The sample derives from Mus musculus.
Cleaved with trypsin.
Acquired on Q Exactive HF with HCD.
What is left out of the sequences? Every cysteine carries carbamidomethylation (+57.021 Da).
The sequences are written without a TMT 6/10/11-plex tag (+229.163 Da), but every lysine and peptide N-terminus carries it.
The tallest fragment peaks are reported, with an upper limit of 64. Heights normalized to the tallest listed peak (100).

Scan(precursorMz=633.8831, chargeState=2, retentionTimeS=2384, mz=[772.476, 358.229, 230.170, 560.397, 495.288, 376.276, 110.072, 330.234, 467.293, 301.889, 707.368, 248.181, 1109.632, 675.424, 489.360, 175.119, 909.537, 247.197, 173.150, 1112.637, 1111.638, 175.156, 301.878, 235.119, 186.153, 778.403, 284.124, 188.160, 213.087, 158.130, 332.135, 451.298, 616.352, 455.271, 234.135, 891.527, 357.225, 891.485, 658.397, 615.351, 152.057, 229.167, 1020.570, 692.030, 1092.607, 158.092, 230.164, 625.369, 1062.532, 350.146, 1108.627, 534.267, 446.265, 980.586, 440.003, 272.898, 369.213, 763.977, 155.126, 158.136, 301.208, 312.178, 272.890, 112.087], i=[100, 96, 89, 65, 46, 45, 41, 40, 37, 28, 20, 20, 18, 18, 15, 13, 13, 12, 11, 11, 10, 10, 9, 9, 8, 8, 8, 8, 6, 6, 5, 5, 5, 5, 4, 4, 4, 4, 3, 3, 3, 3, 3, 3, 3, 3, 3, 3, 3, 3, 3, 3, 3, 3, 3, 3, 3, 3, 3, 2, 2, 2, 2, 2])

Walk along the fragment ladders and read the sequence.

From precursor m/z 633.8831 and charge 2+, the neutral mass comes to 1265.752 Da.

The y-ion series, read from the C-terminus, with a start of 19.018 (water plus a proton):
y1 376.276: +357.258 = K(+229.16)
y2 489.360: +113.084 = L/I
y3 560.397: +71.037 = A
y4 675.424: +115.027 = D
y5 772.476: +97.052 = P
y6 909.537: +137.061 = H
From the last y ion to the whole peptide (MH+): 357.22 = Q with the terminal +229.16

The b series goes from the N-terminus, and its starting value is a proton (1.007):
b1 358.229: +357.222 = Q with the terminal +229.16
b2 495.288: +137.059 = H
b4 707.368: +212.080 = a gap that may be D + P (this step gives no order)
b5 778.403: +71.035 = A
b6 891.485: +113.082 = L/I
Remainder from the last b ion to MH+ minus water: 357.26 = K(+229.16)

Match = QHPDALK, mass (calc.) = 1265.750 Da. The masses do not tell L from I, so that choice is not read from the ladders.

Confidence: very strong, 99%
Assignments:
| m/z | ion |
|---|---|
| 110.072 | imm. H |
| 213.087 | internal PD |
| 230.170 | cleaved tag |
| 235.119 | internal HP |
| 284.124 | internal PDA |
| 330.234 | a1 |
| 350.146 | internal HPD |
| 358.229 | b1 |
| 376.276 | y1 |
| 446.265 | y6-H2O++ |
| 455.271 | y6++ |
| 467.293 | a2 |
| 489.360 | y2 |
| 495.288 | b2 |
| 560.397 | y3 |
| 625.369 | precursor-NH3++ |
| 658.397 | y4-NH3 |
| 675.424 | y4 |
| 707.368 | b4 |
| 772.476 | y5 |
| 778.403 | b5 |
| 891.485 | b6 |
| 891.527 | y6-H2O |
| 909.537 | y6 |